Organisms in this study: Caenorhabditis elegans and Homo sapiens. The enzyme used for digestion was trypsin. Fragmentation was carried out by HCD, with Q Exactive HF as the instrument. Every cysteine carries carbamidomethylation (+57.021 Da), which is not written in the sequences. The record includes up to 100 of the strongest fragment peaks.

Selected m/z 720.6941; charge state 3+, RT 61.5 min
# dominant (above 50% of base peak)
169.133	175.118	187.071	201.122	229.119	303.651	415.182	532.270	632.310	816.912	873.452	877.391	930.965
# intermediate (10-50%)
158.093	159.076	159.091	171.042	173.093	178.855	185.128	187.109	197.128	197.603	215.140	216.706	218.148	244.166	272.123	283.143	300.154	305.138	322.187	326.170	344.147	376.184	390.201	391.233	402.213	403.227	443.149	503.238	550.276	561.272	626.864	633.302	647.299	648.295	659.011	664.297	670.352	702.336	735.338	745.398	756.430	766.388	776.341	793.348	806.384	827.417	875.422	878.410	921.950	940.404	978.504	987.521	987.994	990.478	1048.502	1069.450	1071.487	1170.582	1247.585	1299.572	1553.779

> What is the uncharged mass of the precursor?
2159.060 Da, where the mass equals 3 times (m/z − 1.00728).

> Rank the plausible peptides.
ADIDLTKRAGELTEDEVER - secure

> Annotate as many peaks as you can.
175.118 = y1; 930.965 = y16++; 201.122 = internal DI-CO; 877.391 = y7; 415.182 = b4; 532.270 = y4; 187.071 = b2; 873.452 = y15++; 816.912 = y14++; 229.119 = internal DI; 702.336 = y12++; 647.299 = y5; 776.341 = y6; 159.076 = a2; 197.128 = internal LT-H2O; 403.227 = y3; 766.388 = y13++; 990.478 = y8; 987.521 = y17++; 344.147 = internal DID; 921.950 = y16-H2O++; 978.504 = y17-H2O++; 1247.585 = y11; 158.093 = y1-NH3; 300.154 = b3; 806.384 = b15-NH3++; 215.140 = internal LT

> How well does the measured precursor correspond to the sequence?
Theory gives m/z 720.6975; the error is then -4.7 ppm.

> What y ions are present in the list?
y1, y3, y4, y5, y6, y7, y8, y11, y12, y13, y14, y15, y16 and y17.